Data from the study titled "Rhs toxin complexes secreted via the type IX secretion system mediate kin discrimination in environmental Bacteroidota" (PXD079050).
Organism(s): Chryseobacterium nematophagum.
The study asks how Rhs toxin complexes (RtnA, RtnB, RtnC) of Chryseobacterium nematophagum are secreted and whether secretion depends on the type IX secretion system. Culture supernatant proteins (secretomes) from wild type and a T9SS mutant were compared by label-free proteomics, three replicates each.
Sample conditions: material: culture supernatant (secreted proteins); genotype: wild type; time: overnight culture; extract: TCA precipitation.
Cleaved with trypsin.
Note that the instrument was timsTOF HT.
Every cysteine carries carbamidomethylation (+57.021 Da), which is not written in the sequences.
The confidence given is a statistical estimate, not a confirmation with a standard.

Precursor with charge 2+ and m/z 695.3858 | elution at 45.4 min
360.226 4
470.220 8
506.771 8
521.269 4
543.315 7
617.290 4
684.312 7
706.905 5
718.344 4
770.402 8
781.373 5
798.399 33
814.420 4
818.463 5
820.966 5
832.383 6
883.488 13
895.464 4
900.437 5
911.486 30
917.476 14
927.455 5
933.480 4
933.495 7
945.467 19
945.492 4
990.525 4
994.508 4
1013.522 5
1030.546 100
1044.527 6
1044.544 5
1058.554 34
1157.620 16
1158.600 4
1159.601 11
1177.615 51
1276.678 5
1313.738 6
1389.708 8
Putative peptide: IVFPDEKTNLLT (0.99)
Modifications: none
Molecular formula: C64H104N14O20
Calculated monoisotopic mass: 1388.7551 Da
Explained intensity: 46%
From protein: Aspartate 1-decarboxylase (panD, A0A3M7THE7)
Location: 105-116
Measured neutral mass: 1388.757 Da
Stretches of unproven order: E6-N9, L11-T12
Ion assignments: {"y(9)": 1030.546, "y(10)": 1177.615, "b(10)": 1157.620, "y(10)-18": 1159.601, "y(9)-18^2": 506.771, "y(8)": 933.495, "y(5)-18": 543.315, "y(7)": 818.463, "y(9)-17": 1013.522, "b(9)": 1044.544, "y(11)": 1276.678, "b(3)": 360.226}